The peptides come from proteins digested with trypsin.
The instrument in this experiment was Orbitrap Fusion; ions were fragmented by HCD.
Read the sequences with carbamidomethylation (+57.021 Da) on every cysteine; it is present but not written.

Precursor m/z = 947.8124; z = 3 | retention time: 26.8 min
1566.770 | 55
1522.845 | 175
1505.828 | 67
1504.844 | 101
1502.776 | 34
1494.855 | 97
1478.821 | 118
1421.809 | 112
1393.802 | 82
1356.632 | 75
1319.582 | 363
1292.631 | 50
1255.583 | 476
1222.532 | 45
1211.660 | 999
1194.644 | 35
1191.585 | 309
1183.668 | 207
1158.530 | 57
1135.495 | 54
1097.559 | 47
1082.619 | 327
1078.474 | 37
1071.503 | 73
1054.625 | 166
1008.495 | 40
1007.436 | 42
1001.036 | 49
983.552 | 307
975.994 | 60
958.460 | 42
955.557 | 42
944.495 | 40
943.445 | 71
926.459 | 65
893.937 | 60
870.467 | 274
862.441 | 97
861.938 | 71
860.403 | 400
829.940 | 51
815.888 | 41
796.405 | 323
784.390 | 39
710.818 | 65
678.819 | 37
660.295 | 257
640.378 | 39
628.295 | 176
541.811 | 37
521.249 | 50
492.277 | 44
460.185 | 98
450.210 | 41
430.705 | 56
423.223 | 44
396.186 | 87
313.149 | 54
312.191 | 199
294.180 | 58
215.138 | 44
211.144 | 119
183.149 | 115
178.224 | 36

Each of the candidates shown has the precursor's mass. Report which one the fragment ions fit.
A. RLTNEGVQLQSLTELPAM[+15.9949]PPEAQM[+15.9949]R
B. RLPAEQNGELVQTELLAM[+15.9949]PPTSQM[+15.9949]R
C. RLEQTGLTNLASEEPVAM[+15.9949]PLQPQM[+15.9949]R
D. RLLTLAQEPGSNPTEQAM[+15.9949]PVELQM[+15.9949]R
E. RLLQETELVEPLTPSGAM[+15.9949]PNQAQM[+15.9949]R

Option E.

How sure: very strong
Peaks accounted for:
183.15,internal-PL-CO
211.14,internal-PL
215.14,internal-LT
294.18,internal-PLT-H2O
312.19,internal-PLT
313.15,internal-PSGA
430.71,y7²⁺
450.21,y3
460.19,internal-PSGAM[+15.9949]
492.28,b8²⁺
521.25,y4
541.81,b9²⁺
628.30,y12-CH4SO²⁺
640.38,b5
660.30,y12²⁺
678.82,y13-CH4SO²⁺
710.82,y13²⁺
796.41,y7-CH4SO
815.89,y15²⁺
860.40,y7
870.47,b7
943.45,y8-CH4SO
955.56,a8
983.55,b8
1007.44,y8
1054.63,a9
1071.50,y10-CH4SO
1078.47,y9
1082.62,b9
1135.50,y10
1158.53,y11-CH4SO
1183.67,a10
1194.64,b10-NH3
1211.66,b10
1222.53,y11
1255.58,y12-CH4SO
1319.58,y12
1356.63,y13-CH4SO
1393.80,a12
1421.81,b12
1494.86,a13
1504.84,b13-H2O
1505.83,b13-NH3
1522.85,b13
1566.77,y15-CH4SO